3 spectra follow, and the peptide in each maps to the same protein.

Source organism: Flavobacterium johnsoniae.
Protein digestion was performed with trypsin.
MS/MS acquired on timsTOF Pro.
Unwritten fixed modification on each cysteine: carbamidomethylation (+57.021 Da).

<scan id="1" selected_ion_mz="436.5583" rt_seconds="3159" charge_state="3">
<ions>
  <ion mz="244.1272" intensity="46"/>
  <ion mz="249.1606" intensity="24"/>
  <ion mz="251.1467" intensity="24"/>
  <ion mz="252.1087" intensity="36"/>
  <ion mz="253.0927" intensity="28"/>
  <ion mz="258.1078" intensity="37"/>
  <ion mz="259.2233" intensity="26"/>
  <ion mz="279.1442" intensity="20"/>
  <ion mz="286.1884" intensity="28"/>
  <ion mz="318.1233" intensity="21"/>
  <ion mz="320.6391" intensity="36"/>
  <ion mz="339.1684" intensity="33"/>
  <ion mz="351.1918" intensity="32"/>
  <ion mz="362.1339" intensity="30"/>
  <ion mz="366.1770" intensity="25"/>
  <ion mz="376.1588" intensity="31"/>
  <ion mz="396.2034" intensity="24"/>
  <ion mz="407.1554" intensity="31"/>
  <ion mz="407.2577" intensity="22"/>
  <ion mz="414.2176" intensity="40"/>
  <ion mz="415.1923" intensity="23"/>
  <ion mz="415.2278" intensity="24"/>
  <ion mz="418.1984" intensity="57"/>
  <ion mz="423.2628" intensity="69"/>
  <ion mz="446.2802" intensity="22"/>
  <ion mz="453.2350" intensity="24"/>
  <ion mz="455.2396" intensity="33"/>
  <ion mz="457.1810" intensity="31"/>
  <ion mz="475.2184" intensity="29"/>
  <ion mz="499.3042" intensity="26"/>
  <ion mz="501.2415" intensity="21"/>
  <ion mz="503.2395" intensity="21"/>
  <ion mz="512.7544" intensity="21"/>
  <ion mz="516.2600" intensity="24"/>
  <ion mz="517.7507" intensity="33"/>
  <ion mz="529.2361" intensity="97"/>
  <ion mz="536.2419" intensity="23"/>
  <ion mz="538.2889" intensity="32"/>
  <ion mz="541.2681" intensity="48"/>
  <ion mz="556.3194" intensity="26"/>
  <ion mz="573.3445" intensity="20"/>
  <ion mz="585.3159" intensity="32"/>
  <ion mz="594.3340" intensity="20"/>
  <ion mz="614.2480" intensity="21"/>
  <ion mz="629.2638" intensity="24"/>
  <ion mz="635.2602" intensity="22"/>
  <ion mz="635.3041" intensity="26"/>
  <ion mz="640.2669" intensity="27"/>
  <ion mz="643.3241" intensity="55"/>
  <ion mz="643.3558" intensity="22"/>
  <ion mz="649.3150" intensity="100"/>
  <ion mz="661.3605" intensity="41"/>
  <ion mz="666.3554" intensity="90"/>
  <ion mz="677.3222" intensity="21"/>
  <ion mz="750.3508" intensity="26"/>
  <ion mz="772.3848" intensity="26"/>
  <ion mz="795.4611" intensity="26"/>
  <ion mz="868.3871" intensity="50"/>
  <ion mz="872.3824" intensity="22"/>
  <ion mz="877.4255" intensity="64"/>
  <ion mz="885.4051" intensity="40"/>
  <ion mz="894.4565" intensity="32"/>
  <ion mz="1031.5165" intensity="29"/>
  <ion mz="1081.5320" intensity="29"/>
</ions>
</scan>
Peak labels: a2 (249.16); internal IHD (366.18); b3-H2O (396.20); internal QDY (407.16); b3 (414.22); y3 (423.26); y8++ (516.26); b4 (529.24); y4 (538.29); y5-NH3 (649.32); y5 (666.36); b7-NH3 (868.39); y7-NH3 (877.43); b7 (885.41); y7 (894.46); y8 (1031.52)
ID: YIHDLQDYIK (prob. 99%)

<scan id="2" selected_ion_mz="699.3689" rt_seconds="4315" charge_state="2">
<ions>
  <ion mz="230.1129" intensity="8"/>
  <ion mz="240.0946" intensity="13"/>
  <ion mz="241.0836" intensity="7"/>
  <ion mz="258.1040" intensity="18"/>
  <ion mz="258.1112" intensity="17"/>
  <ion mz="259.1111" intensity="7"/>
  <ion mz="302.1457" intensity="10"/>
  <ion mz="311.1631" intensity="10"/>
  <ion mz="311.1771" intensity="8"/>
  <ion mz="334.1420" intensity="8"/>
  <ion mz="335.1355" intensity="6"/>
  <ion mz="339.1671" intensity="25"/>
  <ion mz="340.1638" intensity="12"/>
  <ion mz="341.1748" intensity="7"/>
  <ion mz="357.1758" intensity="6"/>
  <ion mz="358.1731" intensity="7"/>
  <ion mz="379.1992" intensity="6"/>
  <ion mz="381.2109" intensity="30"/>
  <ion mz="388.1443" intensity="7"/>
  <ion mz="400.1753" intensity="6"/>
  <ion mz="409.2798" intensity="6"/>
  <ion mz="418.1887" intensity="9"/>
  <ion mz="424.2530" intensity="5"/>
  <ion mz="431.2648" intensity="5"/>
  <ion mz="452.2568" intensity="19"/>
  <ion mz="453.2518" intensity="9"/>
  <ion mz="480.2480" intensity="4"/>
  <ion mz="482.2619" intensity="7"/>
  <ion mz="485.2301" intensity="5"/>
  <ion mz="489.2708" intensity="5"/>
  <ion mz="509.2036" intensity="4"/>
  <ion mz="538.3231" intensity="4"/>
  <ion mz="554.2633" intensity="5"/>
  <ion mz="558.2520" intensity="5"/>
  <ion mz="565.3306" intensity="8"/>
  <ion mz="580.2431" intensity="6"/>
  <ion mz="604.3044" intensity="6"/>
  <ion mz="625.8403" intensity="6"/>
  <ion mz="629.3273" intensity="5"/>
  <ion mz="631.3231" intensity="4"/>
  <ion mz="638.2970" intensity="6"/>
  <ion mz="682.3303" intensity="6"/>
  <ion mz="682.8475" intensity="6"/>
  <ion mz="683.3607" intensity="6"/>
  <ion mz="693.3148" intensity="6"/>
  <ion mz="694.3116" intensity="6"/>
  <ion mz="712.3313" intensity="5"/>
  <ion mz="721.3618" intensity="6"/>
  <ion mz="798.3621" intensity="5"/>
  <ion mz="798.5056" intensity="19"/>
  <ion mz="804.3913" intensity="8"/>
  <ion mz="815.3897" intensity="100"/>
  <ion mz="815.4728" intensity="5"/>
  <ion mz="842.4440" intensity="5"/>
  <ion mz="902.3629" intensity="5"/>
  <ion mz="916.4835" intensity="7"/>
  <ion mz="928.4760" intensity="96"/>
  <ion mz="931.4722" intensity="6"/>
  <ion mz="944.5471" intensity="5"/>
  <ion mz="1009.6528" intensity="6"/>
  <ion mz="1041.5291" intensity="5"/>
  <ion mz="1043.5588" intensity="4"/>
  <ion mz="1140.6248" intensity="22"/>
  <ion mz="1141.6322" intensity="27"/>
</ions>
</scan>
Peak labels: a2 (230.11); b2-H2O (240.09); b2-NH3 (241.08); b2 (258.11); b3-H2O (339.17); b3 (357.18); y3 (381.21); y4 (482.26); b5-H2O (565.33); y11-H2O++ (625.84); y5 (629.33); y7-NH3 (798.36); y7 (815.39); b8 (916.48); y8 (928.48); y10 (1140.62); y10 13C (1141.63)
ID: EQVLIDAFTYAK (prob. 99%)

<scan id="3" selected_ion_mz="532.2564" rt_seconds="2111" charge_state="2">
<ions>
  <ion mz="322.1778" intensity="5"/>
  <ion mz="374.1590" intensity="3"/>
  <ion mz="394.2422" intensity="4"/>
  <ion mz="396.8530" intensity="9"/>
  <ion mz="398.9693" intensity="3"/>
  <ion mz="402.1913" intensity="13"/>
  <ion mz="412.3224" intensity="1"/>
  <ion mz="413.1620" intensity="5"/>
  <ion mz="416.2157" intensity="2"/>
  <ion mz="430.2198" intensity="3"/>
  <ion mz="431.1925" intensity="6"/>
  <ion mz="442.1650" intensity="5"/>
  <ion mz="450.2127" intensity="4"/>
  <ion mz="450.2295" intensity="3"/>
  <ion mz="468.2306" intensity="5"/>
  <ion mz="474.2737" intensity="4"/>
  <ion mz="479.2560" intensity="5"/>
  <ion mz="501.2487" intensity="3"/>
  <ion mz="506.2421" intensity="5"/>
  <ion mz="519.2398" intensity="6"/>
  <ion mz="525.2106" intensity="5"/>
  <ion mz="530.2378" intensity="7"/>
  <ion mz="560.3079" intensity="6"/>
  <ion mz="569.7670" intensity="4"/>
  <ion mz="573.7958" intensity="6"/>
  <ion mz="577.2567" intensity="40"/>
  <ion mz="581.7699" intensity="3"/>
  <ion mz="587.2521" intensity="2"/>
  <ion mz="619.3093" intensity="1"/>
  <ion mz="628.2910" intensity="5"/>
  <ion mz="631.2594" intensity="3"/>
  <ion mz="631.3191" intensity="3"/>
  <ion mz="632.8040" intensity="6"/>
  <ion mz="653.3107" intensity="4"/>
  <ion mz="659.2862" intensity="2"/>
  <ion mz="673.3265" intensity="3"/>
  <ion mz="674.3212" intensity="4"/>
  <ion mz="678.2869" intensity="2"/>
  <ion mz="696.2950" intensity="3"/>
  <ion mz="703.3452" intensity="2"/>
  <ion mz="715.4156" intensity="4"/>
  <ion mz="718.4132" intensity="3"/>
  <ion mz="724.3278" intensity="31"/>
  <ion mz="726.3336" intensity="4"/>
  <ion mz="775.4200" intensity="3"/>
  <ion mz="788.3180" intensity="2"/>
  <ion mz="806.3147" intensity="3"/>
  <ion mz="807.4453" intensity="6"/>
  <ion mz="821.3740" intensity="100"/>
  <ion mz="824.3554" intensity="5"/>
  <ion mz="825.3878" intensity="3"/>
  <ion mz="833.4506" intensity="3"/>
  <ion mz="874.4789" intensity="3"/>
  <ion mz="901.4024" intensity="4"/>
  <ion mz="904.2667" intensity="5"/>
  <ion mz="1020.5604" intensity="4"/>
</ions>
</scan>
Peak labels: b3-H2O (322.18); y7-H2O++ (402.19); y4-NH3 (431.19); y5 (577.26); b6 (673.33); y6 (724.33); y7 (821.37)
ID: EIPFEGESR (prob. 95%)

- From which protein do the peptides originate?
  2,3-bisphosphoglycerate-independent phosphoglycerate mutase (gpmI, A5FJ26).

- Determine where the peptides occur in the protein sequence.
  EQVLIDAFTYAK (93-104), YIHDLQDYIK (162-171), EIPFEGESR (345-353).

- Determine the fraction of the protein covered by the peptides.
  6%, that is 31 of 505 residues.